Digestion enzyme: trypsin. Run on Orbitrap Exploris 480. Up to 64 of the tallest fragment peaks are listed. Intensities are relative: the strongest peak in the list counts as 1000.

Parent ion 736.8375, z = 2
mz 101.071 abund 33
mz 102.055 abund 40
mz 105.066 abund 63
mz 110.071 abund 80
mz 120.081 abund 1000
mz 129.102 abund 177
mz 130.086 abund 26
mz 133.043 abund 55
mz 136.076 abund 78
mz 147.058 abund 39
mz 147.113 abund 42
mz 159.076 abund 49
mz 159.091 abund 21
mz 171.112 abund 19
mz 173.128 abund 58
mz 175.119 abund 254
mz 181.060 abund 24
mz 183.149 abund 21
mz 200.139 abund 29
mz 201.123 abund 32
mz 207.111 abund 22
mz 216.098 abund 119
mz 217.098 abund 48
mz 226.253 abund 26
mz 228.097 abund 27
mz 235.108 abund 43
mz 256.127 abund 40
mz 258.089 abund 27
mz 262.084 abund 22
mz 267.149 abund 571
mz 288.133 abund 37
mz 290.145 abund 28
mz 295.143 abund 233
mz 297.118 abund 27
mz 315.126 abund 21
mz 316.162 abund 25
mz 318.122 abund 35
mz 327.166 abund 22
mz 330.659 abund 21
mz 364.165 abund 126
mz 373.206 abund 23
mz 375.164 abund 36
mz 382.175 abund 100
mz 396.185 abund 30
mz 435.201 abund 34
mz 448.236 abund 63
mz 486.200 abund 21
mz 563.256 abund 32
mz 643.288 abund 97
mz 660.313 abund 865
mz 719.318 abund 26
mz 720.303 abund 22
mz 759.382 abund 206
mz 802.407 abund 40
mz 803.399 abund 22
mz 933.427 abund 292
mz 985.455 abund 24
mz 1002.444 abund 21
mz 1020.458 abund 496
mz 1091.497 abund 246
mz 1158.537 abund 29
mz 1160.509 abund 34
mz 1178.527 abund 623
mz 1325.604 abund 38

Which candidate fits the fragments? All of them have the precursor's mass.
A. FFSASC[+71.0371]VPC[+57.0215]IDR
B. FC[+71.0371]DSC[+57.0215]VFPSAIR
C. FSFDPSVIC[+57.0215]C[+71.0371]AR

Choose A, FFSASC[+71.0371]VPC[+57.0215]IDR.

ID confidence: highly likely
Ions assigned: 120.081 [imm. F] | 133.043 [imm. C(cam)] | 159.076 [internal SA] | 175.119 [y1] | 207.111 [internal FS-CO] | 217.098 [internal FS-H2O] | 235.108 [internal FS] | 258.089 [internal PC[+57.0215]] | 262.084 [internal SC[+71.0371]] | 267.149 [a2] | 290.145 [y2] | 295.143 [b2] | 364.165 [b3-H2O] | 382.175 [b3] | 435.201 [b4-H2O] | 486.200 [internal PC[+57.0215]ID] | 563.256 [y4] | 643.288 [y5-NH3] | 660.313 [y5] | 759.382 [y6] | 933.427 [y7] | 1002.444 [y8-H2O] | 1020.458 [y8] | 1091.497 [y9] | 1160.509 [y10-H2O] | 1178.527 [y10] | 1325.604 [y11]